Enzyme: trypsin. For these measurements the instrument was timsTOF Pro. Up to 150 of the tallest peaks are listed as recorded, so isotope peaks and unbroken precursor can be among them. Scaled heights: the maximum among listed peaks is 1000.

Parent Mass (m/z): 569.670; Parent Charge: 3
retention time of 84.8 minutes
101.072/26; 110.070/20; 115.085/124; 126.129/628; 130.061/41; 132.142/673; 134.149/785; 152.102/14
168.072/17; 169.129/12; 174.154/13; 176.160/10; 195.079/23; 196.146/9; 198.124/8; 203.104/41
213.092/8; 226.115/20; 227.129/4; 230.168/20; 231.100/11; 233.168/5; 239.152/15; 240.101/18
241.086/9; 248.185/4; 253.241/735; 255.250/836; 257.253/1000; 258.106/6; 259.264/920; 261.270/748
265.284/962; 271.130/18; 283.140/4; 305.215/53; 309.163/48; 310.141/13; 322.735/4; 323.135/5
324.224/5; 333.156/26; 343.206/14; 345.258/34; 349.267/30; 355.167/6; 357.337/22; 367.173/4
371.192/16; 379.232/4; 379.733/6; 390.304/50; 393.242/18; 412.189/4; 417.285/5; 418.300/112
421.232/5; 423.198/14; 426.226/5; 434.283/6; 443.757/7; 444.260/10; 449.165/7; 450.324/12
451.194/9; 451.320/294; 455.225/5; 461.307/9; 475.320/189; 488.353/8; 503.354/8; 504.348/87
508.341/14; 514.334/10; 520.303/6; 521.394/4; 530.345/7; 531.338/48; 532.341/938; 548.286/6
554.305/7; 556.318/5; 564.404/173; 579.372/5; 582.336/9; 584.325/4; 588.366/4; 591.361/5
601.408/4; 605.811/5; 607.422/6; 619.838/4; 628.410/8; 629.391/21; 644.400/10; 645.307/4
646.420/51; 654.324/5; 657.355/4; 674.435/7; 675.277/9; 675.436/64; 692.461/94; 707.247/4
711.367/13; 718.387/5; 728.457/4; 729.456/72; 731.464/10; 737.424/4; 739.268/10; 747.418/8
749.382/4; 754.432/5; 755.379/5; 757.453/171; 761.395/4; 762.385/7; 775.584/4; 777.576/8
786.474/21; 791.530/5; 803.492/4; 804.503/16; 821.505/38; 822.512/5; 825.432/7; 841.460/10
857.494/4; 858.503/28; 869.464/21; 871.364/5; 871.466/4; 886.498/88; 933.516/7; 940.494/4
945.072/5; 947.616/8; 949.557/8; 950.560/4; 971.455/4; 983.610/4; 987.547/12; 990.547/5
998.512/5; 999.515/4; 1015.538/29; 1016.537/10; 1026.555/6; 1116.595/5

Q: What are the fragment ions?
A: y1 at 451.320 | y2 at 564.404 | y3 at 692.461 | y4 at 821.505 | b1 at 418.300 | b2 at 475.320 | b3 at 532.341 | b4 at 629.391 | b5 at 757.453 | b6 at 886.498 | b7 at 1015.538 | y3-NH3 at 675.436 | y4-H2O at 803.492 | y5-NH3 at 933.516 | b3-H2O at 514.334 | b6-NH3 at 869.464 | b7-NH3 at 998.512 | a1 at 390.304 | a3 at 504.348 | a5 at 729.456 | a6 at 858.503 | a7 at 987.547 | internal GPQ at 283.140 | internal EQI at 371.192 | immonium Q at 101.072 | tag ion at 305.215 | reporter at 126.129 | reporter at 132.142 | reporter at 134.149 | y4 M+1 at 822.512 | b7-NH3 M+1 at 999.515 | b7 M+1 at 1016.537

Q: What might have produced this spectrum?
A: [TMTpro]-LGGPQEEQIK[TMTpro]
Match confidence: 99%

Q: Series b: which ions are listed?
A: b1, b2, b3, b4, b5, b6 and b7.

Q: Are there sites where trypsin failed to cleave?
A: There are none.

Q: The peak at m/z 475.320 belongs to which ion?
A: The annotation at m/z 475.320 is b2, which stands for the first 2 residues (LG), charge 1+.